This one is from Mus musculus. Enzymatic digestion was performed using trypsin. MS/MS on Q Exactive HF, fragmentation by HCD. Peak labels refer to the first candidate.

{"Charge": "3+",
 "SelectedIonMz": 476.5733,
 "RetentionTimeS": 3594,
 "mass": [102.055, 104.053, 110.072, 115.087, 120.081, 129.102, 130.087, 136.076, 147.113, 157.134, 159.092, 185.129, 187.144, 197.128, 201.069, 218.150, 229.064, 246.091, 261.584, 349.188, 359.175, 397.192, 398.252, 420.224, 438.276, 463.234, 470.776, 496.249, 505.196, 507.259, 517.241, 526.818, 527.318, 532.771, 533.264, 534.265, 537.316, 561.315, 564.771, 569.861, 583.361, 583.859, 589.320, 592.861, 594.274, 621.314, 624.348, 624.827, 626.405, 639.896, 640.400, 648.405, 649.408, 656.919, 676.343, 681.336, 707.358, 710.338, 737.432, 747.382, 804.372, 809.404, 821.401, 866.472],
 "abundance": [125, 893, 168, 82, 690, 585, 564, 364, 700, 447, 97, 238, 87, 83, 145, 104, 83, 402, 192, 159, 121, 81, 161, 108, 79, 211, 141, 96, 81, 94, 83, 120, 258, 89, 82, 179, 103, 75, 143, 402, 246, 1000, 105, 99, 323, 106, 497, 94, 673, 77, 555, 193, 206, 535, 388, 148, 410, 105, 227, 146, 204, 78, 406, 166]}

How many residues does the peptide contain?
Number of residues: 12.

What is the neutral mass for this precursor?
Applying (m/z − 1.00728) × 3 yields 1426.698 Da.

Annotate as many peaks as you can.
* 120.081 = b2-17(2+)
* 129.102 = y1-18
* 130.087 = y1-17
* 136.076 = Y immonium
* 147.113 = y1
* 159.092 = W immonium
* 398.252 = b4
* 420.224 = y3
* 517.241 = y4-17
* 534.265 = y4
* 561.315 = b5
* 676.343 = b6
* 681.336 = y5
* 747.382 = b7

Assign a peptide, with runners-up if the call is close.
#1 VRAAYDAFNSWK (0.99)

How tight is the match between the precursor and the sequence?
The error is -0.9 ppm, given a calculated m/z of 476.5737.

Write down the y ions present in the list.
y1, y3, y4 and y5.

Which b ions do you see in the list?
b4, b5, b6 and b7.

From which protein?
Succinate-semialdehyde dehydrogenase, mitochondrial (Aldh5a1, Q8BWF0), residues 90 to 101.